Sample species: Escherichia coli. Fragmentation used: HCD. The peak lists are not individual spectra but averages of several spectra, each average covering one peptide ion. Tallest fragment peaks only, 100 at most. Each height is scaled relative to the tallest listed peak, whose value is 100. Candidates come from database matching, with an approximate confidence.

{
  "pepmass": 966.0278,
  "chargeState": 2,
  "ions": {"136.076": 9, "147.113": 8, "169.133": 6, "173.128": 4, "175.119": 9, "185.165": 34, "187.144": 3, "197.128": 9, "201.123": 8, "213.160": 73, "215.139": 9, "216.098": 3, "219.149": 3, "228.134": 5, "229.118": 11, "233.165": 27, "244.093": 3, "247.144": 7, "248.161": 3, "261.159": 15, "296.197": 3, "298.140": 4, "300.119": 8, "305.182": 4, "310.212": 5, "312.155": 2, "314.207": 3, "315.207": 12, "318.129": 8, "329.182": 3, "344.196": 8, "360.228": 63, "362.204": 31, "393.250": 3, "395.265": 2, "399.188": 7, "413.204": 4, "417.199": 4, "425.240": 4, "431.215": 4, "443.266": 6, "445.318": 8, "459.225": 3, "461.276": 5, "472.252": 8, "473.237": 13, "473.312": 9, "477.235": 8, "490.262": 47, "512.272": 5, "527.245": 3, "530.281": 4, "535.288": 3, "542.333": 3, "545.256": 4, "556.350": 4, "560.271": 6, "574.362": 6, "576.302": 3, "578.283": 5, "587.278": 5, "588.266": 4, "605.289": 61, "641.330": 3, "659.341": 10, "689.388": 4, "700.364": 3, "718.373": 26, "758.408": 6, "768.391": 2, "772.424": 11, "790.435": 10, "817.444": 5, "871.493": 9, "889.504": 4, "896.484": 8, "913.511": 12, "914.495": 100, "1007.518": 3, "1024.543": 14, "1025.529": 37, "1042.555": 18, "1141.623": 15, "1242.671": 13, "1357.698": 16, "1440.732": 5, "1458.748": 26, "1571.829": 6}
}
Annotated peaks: 147.113 = y1; 248.161 = y2; 305.182 = y3; 362.204 = y4; 490.262 = y5; 605.289 = y6; 718.373 = y7; 817.444 = y8; 914.495 = y9; 1042.555 = y10; 1141.623 = y11; 1242.671 = y12; 1357.698 = y13; 1458.748 = y14; 1571.829 = y15; 213.160 = b2; 360.228 = b3; 473.312 = b4; 574.362 = b5; 689.388 = b6; 790.435 = b7; 889.504 = b8; 344.196 = y4-H2O; 472.252 = y5-H2O; 473.237 = y5-NH3; 587.278 = y6-H2O; 588.266 = y6-NH3; 700.364 = y7-H2O; 896.484 = y9-H2O; 1024.543 = y10-H2O; 1025.529 = y10-NH3; 1440.732 = y14-H2O; 556.350 = b5-H2O; 772.424 = b7-H2O; 871.493 = b8-H2O; 185.165 = a2; 445.318 = a4; 169.133 = int(PV-CO); 173.128 = int(TV-CO); 187.144 = int(IT-CO); 197.128 = int(PV); 201.123 = int(TV); 215.139 = int(IT); 216.098 = int(GGT); 219.149 = int(VF-CO); 228.134 = int(VQ); 229.118 = int(IN(+0.98)); 233.165 = int(FI-CO); 244.093 = int(N(+0.98)Q); 247.144 = int(VF); 261.159 = int(FI); 300.119 = int(TDT-H2O); 310.212 = int(PVI); 318.129 = int(TDT); 329.182 = int(TVQ); 417.199 = int(TDTV); 425.240 = int(PVIN(+0.98)); 431.215 = int(ITDT); 461.276 = int(VFIT); 477.235 = int(FITD)
Proposed sequence: LVFITDTVQPVIN(+0.98)QGGTK
Confidence: 99%
Close rivals: n/a
Mods: deamidation on N13
Formula: C87H143N21O28
Explained intensity: 86%
Source protein: Uncharacterized lipoprotein YbaY (ybaY, P77717)
Order taken from the database: L1-V2